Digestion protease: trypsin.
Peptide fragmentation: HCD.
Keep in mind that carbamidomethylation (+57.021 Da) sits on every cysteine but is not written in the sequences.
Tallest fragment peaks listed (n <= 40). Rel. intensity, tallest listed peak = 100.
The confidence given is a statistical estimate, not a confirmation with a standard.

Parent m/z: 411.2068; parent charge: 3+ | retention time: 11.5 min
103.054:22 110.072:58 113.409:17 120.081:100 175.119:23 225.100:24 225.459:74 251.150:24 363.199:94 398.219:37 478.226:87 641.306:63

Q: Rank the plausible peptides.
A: FLHQDIDSTR 0.99

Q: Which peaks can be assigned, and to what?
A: 175.119 y1, 363.199 y3, 478.226 y4, 398.219 b3, 641.306 b5, 251.150 int. LH, 110.072 immonium H, 120.081 immonium F